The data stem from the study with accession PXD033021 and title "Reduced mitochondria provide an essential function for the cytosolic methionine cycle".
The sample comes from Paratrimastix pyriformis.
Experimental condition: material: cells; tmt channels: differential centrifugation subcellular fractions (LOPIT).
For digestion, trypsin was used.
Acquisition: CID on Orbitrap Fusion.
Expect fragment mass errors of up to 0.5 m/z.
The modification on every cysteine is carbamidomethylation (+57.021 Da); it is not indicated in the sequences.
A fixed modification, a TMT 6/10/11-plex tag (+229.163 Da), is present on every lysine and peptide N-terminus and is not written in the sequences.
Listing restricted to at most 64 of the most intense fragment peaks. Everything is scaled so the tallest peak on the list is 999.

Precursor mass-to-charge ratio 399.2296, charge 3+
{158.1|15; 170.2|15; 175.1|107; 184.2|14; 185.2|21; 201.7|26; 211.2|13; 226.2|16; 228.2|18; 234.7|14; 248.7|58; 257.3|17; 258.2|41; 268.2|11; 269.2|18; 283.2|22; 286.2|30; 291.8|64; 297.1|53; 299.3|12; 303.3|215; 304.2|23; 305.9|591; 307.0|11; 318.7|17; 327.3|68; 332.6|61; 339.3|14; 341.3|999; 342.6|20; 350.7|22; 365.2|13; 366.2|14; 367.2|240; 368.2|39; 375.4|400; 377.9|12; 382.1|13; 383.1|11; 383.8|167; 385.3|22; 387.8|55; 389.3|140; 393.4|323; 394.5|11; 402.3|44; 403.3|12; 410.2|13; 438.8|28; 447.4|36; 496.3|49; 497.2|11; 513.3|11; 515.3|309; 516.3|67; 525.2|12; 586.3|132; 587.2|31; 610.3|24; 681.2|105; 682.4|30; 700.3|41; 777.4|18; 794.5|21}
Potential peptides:
1. HENALVQR	99%
Modified residues: only the fixed ones | Chemical formula: C48[13C]4H87N16[15N]O15 | Theoretical neutral mass: 1194.6672 Da | Precursor mass error: -0.2 ppm | Matched intensity: 71% | Bond coverage: 7 of 7 | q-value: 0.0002 | Source protein: Nitroreductase family (PAPYR_3425, A0ABQ8URP8) | Protein's organism: Paratrimastix pyriformis | Stretches of unproven order: none
Peak annotations:
b4²⁺	341.3
b3²⁺	305.9
parent-H2O³⁺	393.4
y4	515.3
b1	367.2
y2	303.3
y5	586.3
y1	175.1
b4	681.2
y4+i	516.3
b2²⁺	248.7
b2	496.3
y3	402.3
y4²⁺	258.2
y6	700.3
b1+i	368.2
b6²⁺	447.4
y5+i	587.2
y2-NH3	286.2
b4+i	682.4
y3²⁺	201.7
b3	610.3
y3-NH3	385.3
y6²⁺	350.7
b5	794.5
y3+i	403.3
b2+i	497.2